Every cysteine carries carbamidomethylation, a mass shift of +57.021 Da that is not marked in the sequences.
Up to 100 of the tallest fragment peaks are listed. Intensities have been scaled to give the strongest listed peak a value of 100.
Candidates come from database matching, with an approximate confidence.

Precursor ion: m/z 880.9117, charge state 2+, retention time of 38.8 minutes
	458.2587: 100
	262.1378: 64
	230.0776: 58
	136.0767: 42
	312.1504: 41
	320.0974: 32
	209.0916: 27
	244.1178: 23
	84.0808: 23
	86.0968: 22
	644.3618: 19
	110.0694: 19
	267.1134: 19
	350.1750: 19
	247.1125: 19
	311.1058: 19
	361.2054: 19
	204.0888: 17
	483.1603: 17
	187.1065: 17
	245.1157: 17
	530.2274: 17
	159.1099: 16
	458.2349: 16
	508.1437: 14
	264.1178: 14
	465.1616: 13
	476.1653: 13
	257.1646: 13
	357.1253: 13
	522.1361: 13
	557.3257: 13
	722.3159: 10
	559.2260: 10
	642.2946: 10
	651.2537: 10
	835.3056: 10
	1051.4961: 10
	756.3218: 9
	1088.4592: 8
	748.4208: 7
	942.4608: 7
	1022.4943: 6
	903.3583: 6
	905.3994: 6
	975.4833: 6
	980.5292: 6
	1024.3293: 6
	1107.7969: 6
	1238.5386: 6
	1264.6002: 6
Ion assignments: {"y2 +DK": 262.14, "y3 +V": 361.21, "y4 +P": 458.26, "y5 +V": 557.33, "y6 +S": 644.36, "y12": 1264.60, "b2 +SV": 187.11, "a2": 159.11, "int(DSDF)": 465.16, "Imm-K-17": 84.08, "Imm-Y": 136.08}
Best candidate: SVYM[+15.9949]GDSDFVSVPVDK
P(correct): 99%
Mods: oxidation on M4; Calculated mass: 1759.7975 Da; Cleavages seen: 7 of 15; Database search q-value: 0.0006; Residues whose order the peaks leave open: S1-V2, Y3-M4, G5-V10, D15-K16

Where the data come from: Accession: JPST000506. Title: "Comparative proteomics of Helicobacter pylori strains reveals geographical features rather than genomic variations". Experimental condition: organism: Helicobacter pylori. The peptides come from proteins digested with trypsin.